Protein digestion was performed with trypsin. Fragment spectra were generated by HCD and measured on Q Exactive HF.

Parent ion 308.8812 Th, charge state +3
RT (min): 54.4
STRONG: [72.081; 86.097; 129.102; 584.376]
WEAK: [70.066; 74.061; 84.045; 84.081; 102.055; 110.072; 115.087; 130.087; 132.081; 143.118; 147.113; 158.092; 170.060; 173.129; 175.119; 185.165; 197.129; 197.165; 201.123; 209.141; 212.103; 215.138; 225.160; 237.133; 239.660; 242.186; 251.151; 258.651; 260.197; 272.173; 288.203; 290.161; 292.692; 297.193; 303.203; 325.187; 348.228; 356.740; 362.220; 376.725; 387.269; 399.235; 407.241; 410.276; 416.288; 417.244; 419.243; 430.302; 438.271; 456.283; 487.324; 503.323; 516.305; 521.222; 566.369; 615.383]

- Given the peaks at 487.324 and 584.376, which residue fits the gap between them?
  Here the gap is 97.052, a match for proline (P) with its residue mass of 97.053.

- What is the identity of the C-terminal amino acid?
  Lysine, K.

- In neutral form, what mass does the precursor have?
  Computed: 923.622 Da. Method: (m/z − 1.00728) × 3.

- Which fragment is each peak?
  147.11 y1, 74.06 y1²⁺, 260.20 y2, 430.30 y4, 487.32 y5, 584.38 y6, 292.69 y6²⁺, 356.74 y7²⁺, 129.10 y1-H2O, 130.09 y1-NH3, 242.19 y2-H2O, 348.23 y7-NH3²⁺, 185.17 a2, 303.20 parent-NH3³⁺, 212.10 int(PGG), 325.19 int(PGGL), 438.27 int(PGGLL), 70.07 P immonium, 72.08 V immonium, 84.08 K-NH3 immonium, 86.10 L/I immonium

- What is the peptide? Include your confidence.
  VLKPGGLLK
Posterior probability: 99%

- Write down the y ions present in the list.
  y1, y2, y4, y5, y6 and y7.

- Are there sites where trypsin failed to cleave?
  None.

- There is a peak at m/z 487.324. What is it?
  The peak at m/z 487.324 belongs to y5, i.e. the last 5 residues (GGLLK), charge 1+.